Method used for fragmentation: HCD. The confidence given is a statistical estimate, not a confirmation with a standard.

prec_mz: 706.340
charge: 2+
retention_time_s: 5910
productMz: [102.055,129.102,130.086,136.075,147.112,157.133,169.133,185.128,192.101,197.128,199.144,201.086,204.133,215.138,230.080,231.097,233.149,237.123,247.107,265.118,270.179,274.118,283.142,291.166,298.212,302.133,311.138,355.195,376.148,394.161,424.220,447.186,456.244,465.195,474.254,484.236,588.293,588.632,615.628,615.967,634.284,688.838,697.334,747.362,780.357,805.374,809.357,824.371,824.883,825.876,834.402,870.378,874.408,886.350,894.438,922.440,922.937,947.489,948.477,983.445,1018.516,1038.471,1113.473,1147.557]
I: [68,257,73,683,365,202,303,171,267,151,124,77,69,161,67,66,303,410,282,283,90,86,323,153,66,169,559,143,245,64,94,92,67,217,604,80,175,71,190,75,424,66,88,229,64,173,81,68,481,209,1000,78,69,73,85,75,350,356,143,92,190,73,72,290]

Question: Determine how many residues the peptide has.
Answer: 12 residues long.

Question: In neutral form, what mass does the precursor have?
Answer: 1410.665 Da, where the mass equals 2 times (m/z − 1.00728).

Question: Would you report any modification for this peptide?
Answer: Yes, record carbamidomethylation on C8.

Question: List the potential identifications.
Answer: YTEAISLC[+57.0215]PTEK - confident, 99%

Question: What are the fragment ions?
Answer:
- 102.055: imm. E
- 129.102: y_1-H2O
- 130.086: y_1-NH3
- 136.075: imm. Y
- 147.112: y_1
- 157.133: AI-CO internal
- 185.128: AI internal
- 201.086: EA internal
- 231.097: TE internal
- 237.123: a_2
- 247.107: b_2-H2O
- 265.118: b_2
- 302.133: TEA internal
- 376.148: b_3-H2O
- 394.161: b_3
- 447.186: b_4-H2O
- 456.244: y_4-H2O
- 465.195: b_4
- 474.254: y_4
- 634.284: y_5
- 697.334: prec-H2O++
- 747.362: y_6
- 834.402: y_7
- 947.489: y_8
- 1018.516: y_9
- 1147.557: y_10

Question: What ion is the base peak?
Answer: What appears at m/z 834.402 is y_7, namely the last 7 residues (SLCPTEK), charge 1+.

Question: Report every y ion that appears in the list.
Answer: y1, y4, y5, y6, y7, y8, y9 and y10.